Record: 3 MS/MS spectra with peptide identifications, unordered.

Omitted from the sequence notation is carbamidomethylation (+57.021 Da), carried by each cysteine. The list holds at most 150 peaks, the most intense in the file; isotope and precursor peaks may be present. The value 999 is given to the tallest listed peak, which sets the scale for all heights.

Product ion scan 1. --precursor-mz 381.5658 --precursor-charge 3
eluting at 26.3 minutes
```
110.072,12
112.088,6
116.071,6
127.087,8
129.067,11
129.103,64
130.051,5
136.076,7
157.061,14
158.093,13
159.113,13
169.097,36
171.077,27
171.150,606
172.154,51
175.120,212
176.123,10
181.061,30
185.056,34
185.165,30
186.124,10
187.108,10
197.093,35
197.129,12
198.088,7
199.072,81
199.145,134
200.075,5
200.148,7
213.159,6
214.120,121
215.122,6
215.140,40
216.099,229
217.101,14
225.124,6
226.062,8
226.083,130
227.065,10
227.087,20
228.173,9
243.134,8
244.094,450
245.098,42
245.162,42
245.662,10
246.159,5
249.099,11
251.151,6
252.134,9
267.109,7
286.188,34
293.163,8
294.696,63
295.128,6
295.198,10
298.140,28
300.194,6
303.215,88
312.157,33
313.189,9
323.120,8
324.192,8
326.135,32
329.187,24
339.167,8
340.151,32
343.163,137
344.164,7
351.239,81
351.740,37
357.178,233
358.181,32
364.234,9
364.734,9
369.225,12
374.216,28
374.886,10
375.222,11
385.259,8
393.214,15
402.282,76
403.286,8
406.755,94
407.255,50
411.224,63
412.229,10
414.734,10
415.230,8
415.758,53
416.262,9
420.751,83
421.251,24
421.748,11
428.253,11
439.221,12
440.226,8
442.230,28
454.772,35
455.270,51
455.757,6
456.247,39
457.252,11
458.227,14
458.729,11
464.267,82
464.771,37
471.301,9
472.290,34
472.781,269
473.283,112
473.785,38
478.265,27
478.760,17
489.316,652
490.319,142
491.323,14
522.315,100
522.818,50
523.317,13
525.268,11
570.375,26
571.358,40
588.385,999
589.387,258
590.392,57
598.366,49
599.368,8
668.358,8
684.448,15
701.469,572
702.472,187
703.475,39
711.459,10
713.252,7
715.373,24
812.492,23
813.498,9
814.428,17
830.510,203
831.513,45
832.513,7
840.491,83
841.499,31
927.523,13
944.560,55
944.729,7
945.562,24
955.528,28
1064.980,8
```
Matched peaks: 175.120: y1, 303.215: y2, 402.282: y3, 489.316: y4, 245.162: y4^2+, 588.385: y5, 294.696: y5^2+, 701.469: y6, 351.239: y6^2+, 830.510: y7, 415.758: y7^2+, 944.560: y8, 472.781: y8^2+, 522.315: y9^2+, 199.145: b2, 313.189: b3, 442.230: b4, 840.491: b8, 158.093: y1-NH3, 286.188: y2-NH3, 385.259: y3-NH3, 471.301: y4-H2O, 472.290: y4-NH3, 570.375: y5-H2O, 571.358: y5-NH3, 684.448: y6-NH3, 406.755: y7-H2O^2+, 927.523: y8-NH3, 464.267: y8-NH3^2+, 171.150: a2, 812.492: a8, 159.113: int. VS-CO, 169.097: int. VS-H2O, 185.165: int. IV-CO, 186.124: int. VN-CO, 187.108: int. VS, 213.159: int. IV, 214.120: int. VN, 215.140: int. EI-CO, 216.099: int. NE-CO, 225.124: int. EI-H2O, 226.083: int. NE-H2O, 228.173: int. VK, 243.134: int. EI, 244.094: int. NE, 300.194: int. IVS, 339.167: int. NEI-H2O, 343.163: int. VNE, 357.178: int. NEI, 456.247: int. VNEI, 112.088: Imm-R-NH3, 172.154: a2 13C, 176.123: y1 13C, 200.148: b2 13C, 215.122: int. VN 13C, 217.101: int. NE-CO 13C, 227.087: int. NE-H2O 13C, 245.098: int. NE 13C, 245.662: y4^2+ 13C, 295.198: y5^2+ 13C, 344.164: int. VNE 13C, 351.740: y6^2+ 13C, 358.181: int. NEI 13C, 403.286: y3 13C, 407.255: y7-H2O^2+ 13C, 416.262: y7^2+ 13C, 457.252: int. VNEI 13C, 464.771: y8-NH3^2+ 13C, 473.283: y8^2+ 13C, 473.785: y8^2+ 13C2, 490.319: y4 13C, 491.323: y4 13C2, 522.818: y9^2+ 13C, 523.317: y9^2+ 13C2, 589.387: y5 13C, 590.392: y5 13C2, 702.472: y6 13C, 703.475: y6 13C2, 813.498: a8 13C, 831.513: y7 13C, 832.513: y7 13C2, 841.499: b8 13C, 945.562: y8 13C
Peptide call: VVNEIVSVKR
Confidence: 0.90
Elemental formula: C50H91N15O15
Monoisotopic mass: 1141.6819 Da
Organism: Homo sapiens

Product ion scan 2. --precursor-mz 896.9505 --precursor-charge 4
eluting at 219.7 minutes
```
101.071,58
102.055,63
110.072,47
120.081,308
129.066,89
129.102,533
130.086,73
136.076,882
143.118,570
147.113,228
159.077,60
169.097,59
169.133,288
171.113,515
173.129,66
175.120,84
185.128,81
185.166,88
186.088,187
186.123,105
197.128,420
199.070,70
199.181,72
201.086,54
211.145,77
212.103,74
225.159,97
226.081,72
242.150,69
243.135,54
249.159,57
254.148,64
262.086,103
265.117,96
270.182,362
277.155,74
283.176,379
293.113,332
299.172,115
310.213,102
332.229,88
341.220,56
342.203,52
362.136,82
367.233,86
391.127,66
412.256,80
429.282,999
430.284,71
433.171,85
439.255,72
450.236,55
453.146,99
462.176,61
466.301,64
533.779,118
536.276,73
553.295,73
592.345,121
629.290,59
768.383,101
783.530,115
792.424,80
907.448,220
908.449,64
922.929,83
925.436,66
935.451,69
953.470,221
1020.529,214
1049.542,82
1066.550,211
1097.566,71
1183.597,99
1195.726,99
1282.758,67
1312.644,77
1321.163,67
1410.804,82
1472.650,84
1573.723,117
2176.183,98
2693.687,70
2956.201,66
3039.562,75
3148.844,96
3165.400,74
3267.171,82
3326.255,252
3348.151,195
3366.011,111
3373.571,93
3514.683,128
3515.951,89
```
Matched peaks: 147.113: y1, 332.229: y3, 429.282: y4, 592.345: y5, 792.424: y7, 907.448: y8, 1020.529: y9, 1183.597: y10, 1312.644: y11, 1472.650: y12, 1573.723: y13, 922.929: y16^2+, 171.113: b2, 270.182: b3, 367.233: b4, 466.301: b5, 129.102: y1-H2O, 130.086: y1-NH3, 412.256: y4-NH3, 143.118: a2, 283.176: int. PGK, 299.172: int. GQL, 310.213: int. LVP, 342.203: int. VLE, 391.127: int. TCE, 439.255: int. PVLE, 453.146: int. CEY, 553.295: int. PVLEN, 101.071: Imm-Q, 102.055: Imm-E, 136.076: Imm-Y, 430.284: y4 13C, 908.449: y8 13C
Peptide call: GLVPVLENSQGQLIYESAITCEYLDEAYPGKK
Confidence: 0.99
Elemental formula: C160H250N38O53S
Monoisotopic mass: 3583.7756 Da
Organism: Homo sapiens

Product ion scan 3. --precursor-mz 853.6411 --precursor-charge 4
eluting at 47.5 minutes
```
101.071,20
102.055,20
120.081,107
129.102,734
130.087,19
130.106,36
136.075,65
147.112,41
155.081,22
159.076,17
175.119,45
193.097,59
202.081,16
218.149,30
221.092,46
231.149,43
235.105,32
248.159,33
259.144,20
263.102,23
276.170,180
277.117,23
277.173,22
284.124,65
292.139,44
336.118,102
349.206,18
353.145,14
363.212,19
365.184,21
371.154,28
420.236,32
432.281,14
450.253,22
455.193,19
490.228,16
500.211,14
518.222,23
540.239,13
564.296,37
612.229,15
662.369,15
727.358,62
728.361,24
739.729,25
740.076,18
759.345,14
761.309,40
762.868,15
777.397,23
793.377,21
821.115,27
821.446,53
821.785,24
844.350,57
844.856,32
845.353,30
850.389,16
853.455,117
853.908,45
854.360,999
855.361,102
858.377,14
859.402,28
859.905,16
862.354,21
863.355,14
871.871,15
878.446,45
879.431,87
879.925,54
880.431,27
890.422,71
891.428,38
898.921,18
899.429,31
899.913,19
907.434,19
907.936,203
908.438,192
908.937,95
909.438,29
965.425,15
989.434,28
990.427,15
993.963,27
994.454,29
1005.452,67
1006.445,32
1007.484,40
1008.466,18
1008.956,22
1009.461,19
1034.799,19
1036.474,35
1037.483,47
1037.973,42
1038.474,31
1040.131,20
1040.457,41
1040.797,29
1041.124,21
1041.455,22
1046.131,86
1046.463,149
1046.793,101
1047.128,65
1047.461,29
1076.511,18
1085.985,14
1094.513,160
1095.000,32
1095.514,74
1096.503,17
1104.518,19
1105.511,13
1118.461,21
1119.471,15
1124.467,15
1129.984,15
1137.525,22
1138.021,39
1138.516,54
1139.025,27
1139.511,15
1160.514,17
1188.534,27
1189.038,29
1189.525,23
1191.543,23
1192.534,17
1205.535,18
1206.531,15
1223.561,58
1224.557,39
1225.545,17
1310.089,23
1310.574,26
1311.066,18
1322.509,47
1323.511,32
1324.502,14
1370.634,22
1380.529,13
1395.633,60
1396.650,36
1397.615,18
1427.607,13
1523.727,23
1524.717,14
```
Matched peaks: 1395.633: y12, 859.402: y15^2+, 907.936: y16^2+, 993.963: y18^2+, 1037.483: y19^2+, 1094.513: y20^2+, 1138.021: y21^2+, 1188.534: y22^2+, 1310.089: y25^2+, 1046.131: y30^3+, 276.170: b2, 793.377: b7, 907.434: b9, 1036.474: b10, 1137.525: b11, 898.921: y16-H2O^2+, 899.429: y16-NH3^2+, 1085.985: y20-NH3^2+, 259.144: b2-NH3, 890.422: b9-NH3, 879.431: a9, 284.124: int. PGE, 363.212: int. PHK, 371.154: int. PGES, 420.236: int. PHKG, 518.222: int. PGESF, 102.055: Imm-E, 120.081: Imm-F, 136.075: Imm-Y, 277.173: b2 13C, 859.905: y15^2+ 13C, 880.431: a9 13C, 891.428: b9-NH3 13C, 908.438: y16^2+ 13C, 908.937: y16^2+ 13C2, 909.438: y16^2+ 13C3, 1046.463: y30^3+ 13C, 1046.793: y30^3+ 13C2, 1047.128: y30^3+ 13C3, 1138.516: y21^2+ 13C, 1139.025: y21^2+ 13C2, 1189.038: y22^2+ 13C
Peptide call: FKPGESFGGETSNSGDPHKGFSVDYYNTTTKG
Confidence: 0.90
Elemental formula: C150H215N39O53
Monoisotopic mass: 3410.5327 Da
Organism: Homo sapiens

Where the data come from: Origin (species): Homo sapiens. The data were collected using HCD fragmentation.